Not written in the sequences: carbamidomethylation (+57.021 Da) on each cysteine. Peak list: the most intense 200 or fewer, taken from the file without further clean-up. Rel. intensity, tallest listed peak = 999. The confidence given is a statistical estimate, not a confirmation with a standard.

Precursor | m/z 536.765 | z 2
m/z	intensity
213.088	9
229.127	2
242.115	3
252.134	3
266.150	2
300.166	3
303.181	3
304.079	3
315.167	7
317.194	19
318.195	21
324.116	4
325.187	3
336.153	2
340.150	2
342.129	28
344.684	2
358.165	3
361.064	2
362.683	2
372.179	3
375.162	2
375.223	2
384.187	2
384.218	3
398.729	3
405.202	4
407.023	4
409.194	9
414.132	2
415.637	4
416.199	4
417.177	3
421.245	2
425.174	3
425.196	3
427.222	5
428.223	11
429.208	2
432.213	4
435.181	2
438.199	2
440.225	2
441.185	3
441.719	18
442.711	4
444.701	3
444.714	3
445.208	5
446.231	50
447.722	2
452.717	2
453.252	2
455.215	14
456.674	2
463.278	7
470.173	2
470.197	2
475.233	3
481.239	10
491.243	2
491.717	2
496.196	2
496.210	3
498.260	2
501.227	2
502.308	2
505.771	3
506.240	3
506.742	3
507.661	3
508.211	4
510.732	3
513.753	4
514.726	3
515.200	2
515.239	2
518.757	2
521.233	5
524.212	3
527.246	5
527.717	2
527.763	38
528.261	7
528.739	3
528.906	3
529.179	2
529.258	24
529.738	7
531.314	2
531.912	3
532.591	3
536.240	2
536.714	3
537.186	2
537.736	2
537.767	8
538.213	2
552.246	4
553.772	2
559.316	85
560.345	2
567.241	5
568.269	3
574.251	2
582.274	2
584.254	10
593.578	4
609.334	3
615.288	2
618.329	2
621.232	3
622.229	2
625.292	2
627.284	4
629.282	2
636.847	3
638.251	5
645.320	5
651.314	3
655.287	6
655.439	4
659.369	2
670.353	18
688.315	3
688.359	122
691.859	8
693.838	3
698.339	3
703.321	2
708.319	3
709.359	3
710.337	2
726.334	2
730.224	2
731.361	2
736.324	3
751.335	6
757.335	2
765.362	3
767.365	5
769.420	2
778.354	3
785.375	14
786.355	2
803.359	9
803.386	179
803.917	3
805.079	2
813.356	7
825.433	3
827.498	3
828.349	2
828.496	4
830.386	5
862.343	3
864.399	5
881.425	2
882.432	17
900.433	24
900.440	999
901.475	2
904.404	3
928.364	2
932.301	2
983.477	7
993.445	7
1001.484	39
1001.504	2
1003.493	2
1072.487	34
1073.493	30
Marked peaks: 229.127 -> y2-NH3 | 252.134 -> b3-H2O | 300.166 -> y3-NH3 | 317.194 -> y3 | 324.116 -> int. PDE-H2O | 342.129 -> int. PDE | 344.684 -> y6^2 | 428.223 -> y4-H2O | 429.208 -> y4-NH3 | 441.719 -> y8-H2O^2 | 446.231 -> y4 | 496.196 -> b5-H2O | 527.763 -> parent-H2O^2 | 528.261 -> parent-H2O^2 M+1 | 559.316 -> y5 | 584.254 -> int. PDELE | 655.287 -> int. PDELEA | 670.353 -> y6-H2O | 688.359 -> y6 | 785.375 -> y7-H2O | 786.355 -> y7-NH3 | 803.386 -> y7 | 882.432 -> y8-H2O | 900.440 -> y8 | 983.477 -> y9-H2O | 1001.484 -> y9
Putative peptide: ATPDELEAAR
Confidence in the match: confident
Modified residues: none | Chemical formula: C44H73N13O18 | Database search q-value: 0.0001 | Source protein: Uncharacterized protein (Amuc_1473, B2UL22) | Organism: Akkermansia muciniphila | Measured neutral mass: 1071.515 Da

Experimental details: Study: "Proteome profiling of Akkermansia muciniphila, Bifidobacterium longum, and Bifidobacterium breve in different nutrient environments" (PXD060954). The sample under study is from Akkermansia muciniphila ATCC BAA-835. The sample: strain: ATCC BAA-835; treatment: monoculture; medium: BHI base medium; material: cell pellet; time: 24 h. Digestion: trypsin. Tandem mass spectra were obtained on timsTOF Pro.